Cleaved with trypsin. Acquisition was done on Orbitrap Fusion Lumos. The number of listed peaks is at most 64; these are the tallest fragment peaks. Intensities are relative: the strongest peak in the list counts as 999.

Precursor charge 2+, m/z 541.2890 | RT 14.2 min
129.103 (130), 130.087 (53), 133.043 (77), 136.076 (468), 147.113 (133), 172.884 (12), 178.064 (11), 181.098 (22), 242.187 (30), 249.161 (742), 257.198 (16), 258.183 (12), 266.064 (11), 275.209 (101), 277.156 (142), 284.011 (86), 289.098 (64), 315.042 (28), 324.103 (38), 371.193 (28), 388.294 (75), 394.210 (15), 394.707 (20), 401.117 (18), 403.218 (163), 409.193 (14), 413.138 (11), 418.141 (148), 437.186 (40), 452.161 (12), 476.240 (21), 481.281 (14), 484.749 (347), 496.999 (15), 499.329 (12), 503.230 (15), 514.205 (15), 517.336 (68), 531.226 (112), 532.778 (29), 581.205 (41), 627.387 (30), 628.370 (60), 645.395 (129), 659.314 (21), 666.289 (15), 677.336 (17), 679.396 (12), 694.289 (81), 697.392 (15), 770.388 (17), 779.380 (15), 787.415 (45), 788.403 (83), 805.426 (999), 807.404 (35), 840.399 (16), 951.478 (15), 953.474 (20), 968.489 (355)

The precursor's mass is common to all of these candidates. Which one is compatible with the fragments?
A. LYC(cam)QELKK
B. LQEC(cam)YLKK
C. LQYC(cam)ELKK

Answer: A (LYC(cam)QELKK). b and y ions matched to peaks: 12 for A, 8 for B and 7 for C.

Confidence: very high, 99%
Identified fragments:
147.113,y1
275.209,y2
388.294,y3
517.336,y4
645.395,y5
805.426,y6
403.218,y6++
968.489,y7
484.749,y7++
277.156,b2
437.186,b3
694.289,b5
129.103,y1-H2O
130.087,y1-NH3
257.198,y2-H2O
258.183,y2-NH3
499.329,y4-H2O
627.387,y5-H2O
628.370,y5-NH3
787.415,y6-H2O
788.403,y6-NH3
394.210,y6-H2O++
394.707,y6-NH3++
476.240,y7-NH3++
249.161,a2
409.193,a3
532.778,parent-NH3++
242.187,int LK
289.098,int C(cam)Q
324.103,int YC(cam)
371.193,int QEL
418.141,int C(cam)QE
452.161,int YC(cam)Q
531.226,int C(cam)QEL
581.205,int YC(cam)QE
133.043,immonium C(cam)
136.076,immonium Y